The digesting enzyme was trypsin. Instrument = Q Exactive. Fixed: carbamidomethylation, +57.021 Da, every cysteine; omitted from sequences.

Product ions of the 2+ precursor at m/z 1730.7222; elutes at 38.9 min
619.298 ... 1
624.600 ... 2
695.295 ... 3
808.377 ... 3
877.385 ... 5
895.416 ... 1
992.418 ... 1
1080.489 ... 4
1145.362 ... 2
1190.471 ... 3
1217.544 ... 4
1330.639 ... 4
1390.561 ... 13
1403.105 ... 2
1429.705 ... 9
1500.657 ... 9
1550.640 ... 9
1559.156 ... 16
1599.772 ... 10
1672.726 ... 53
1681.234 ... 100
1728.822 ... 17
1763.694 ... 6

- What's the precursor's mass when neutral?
  Take the m/z, subtract 1.00728, multiply what remains by 2, and you get 3459.430 Da.

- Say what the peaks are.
  y5 619.298; y7 +EE 877.385; y8 +D 992.418; b7 695.295; b8 +I 808.377; b9 +S 895.416; b11 +GQ 1080.489; b12 +H 1217.544; b13 +L 1330.639; b14 +V 1429.705; b17 +AVE 1728.822; b28^2 1550.640; y10-98 1190.471; y12-98 1390.561; y15-98 1763.694; y25-98^2 1403.105; b29-98^2 1559.156

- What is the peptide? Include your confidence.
  CGSGPVHISGQHLVAVEEDAES(+79.97)EDEEEEDVK
Match confidence: 99%
Also possible: none close

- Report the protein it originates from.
  Nucleophosmin (NPM1, P06748), residues 104 to 134.

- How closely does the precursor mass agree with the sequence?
  Error 0.0 ppm vs. calculated m/z 1730.7221.